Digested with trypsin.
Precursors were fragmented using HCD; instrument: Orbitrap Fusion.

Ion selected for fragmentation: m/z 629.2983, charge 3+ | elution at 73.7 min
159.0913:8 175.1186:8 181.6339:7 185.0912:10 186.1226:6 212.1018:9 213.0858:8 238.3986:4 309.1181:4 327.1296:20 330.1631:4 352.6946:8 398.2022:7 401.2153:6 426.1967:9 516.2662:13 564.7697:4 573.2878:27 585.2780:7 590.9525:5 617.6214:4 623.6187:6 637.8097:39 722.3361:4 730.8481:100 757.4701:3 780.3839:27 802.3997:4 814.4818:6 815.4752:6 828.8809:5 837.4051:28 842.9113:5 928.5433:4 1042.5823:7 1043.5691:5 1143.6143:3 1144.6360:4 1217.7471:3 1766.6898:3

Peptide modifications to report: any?
None.

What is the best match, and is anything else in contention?
DPNVWENPTEFRPER
Confidence: confident, 99%

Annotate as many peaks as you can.
175.12: y(1) | 401.22: y(3) | 352.69: y(5)++ | 516.27: y(8)++ | 573.29: y(9)++ | 637.81: y(10)++ | 730.85: y(11)++ | 780.38: y(12)++ | 837.41: y(13)++ | 590.95: y(14)+++ | 213.09: b(2) | 327.13: b(3) | 426.20: b(4) | 564.77: y(9)-NH3++ | 722.34: y(11)-NH3++ | 309.12: b(3)-H2O | 185.09: a(2) | 398.20: a(4) | 623.62: precursor-NH3+++ | 212.10: int PN | 159.09: Imm-W